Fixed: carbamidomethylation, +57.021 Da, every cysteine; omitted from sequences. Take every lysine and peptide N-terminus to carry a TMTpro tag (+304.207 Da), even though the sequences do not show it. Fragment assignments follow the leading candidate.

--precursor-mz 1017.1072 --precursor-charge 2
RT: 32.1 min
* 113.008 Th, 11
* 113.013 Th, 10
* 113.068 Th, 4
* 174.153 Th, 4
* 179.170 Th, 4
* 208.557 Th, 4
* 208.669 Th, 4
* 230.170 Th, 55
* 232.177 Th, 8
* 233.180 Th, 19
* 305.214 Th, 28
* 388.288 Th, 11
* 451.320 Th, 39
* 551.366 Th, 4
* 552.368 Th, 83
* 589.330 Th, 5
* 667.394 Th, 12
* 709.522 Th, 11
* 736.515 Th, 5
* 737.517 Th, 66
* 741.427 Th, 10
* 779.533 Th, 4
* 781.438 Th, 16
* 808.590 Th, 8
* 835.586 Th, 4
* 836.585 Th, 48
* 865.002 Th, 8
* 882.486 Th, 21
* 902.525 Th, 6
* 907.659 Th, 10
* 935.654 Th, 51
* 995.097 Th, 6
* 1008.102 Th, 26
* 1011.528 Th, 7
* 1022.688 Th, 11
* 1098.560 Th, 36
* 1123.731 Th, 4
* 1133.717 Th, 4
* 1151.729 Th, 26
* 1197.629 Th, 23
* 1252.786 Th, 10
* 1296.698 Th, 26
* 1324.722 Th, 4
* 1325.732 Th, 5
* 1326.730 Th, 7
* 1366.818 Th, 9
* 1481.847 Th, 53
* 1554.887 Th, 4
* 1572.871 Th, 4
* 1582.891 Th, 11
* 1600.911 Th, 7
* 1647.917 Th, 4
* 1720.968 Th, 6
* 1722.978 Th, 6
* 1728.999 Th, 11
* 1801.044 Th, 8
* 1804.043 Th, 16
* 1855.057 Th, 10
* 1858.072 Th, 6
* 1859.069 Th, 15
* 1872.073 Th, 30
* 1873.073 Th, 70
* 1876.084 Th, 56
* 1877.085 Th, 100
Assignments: 451.320 is y1, 552.368 is y2, 667.394 is y3, 781.438 is y4, 882.486 is y5, 1011.528 is y6, 1098.560 is y7, 1197.629 is y8, 1296.698 is y9, 737.517 is b1, 836.585 is b2, 935.654 is b3, 1022.688 is b4, 1151.729 is b5, 1252.786 is b6, 1366.818 is b7, 1481.847 is b8, 741.427 is b8 2+, 1582.891 is b9, 1133.717 is b5-H2O, 709.522 is a1, 808.590 is a2, 907.659 is a3, 1123.731 is a5, 1008.102 is precursor-H2O 2+, 305.214 is tag ion
Suggested sequence: KVVSETNDTK, 99%
Modified residues: only the fixed ones; Formula: C70[13C]21H156N16[15N]6O28; Monoisotopic mass: 2032.1986 Da; Share of listed intensity explained: 54%; Cleavages seen: 9 of 9; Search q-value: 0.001; Taxon: Homo sapiens; Peptide ends: one end was not made by the enzyme

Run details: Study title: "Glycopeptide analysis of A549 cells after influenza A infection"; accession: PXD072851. Sample details: organism: Homo sapiens; influenza A virus; strain: A549; material: cells; fraction: F14. The peptides result from digestion with trypsin. Fragmentation | HCD.